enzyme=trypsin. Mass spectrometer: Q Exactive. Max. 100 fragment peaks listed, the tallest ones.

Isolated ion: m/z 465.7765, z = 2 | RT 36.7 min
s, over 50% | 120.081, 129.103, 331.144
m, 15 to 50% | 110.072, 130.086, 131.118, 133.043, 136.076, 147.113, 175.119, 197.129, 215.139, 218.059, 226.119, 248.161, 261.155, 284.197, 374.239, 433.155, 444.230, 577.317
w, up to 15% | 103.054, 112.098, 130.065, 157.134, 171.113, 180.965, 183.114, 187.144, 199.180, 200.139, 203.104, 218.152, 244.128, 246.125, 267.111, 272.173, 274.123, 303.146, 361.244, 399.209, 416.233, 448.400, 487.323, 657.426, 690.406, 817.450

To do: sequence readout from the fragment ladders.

The uncharged mass of the precursor at m/z 465.7765 (2+) is 929.538 Da.

Reading the y ions from the C-terminus, with water plus a proton (19.018) as the start:
y1 147.113: +128.095 = K
y2 261.155: +114.042 = N
y3 374.239: +113.084 = L/I
y4 487.323: +113.084 = L/I
y6 657.426: +170.103 = possibly A + V, or G + L/I (order not shown)
y7 817.450: +160.024 = C(+57.02)
Spacing between the final y ion and MH+: 113.10 = L/I

Reading the b ions from the N-terminus, with a proton (1.007) as the start:
b2 274.123: +273.116 = possibly C(+57.02) + L/I, or S + W (order not shown)
b3 331.144: +57.021 = G
b4 444.230: +113.086 = L/I

IC[Carbamidomethyl]GIILNK is the matched peptide, and its calculated mass is 929.537 Da. The mass differences alone cannot distinguish L from I.

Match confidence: confident
Peak assignments: 147.113 is y1+, 261.155 is y2+, 374.239 is y3+, 487.323 is y4+, 657.426 is y6+, 817.450 is y7+, 274.123 is b2+, 331.144 is b3+, 444.230 is b4+, 129.103 is y1-H2O+, 130.086 is y1-NH3+, 244.128 is y2-NH3+, 246.125 is a2+, 303.146 is a3+, 416.233 is a4+, 284.197 is int. GII, 133.043 is Imm-C(cam)